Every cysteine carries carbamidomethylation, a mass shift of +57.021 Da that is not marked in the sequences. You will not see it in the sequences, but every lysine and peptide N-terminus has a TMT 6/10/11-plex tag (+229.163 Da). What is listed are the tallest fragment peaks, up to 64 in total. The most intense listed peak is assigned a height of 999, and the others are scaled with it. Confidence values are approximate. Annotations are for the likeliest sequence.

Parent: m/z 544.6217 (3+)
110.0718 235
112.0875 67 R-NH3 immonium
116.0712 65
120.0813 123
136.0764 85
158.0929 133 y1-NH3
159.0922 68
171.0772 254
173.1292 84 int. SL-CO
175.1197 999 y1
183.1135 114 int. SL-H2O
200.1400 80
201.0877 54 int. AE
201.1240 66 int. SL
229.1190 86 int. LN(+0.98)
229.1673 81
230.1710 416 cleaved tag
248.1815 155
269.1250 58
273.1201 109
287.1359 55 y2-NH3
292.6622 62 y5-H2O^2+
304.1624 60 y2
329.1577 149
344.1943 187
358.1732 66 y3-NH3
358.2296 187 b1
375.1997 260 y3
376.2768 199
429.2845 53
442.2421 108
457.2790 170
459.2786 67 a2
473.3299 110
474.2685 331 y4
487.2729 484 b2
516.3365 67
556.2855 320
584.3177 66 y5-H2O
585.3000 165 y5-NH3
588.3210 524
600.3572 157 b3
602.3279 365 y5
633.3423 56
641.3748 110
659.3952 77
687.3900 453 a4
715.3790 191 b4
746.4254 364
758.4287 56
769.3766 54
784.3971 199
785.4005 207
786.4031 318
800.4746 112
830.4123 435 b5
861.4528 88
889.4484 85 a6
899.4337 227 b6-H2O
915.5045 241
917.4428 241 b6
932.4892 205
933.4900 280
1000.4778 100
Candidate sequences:
1) QELN(+0.98)DSLQVAER, probability 0.99
Calculated monoisotopic mass: 1630.8365 Da | Precursor mass error: +4.1 ppm | Intensity explained: 51% | From protein: Clusterin (Clu, Q06890) | Precursor neutral mass: 1630.843 Da | Residues the ladder does not order: none

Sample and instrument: The sample was sourced from Mus musculus. Sample details: strain: C57BL/6J; material: pancreatic islets.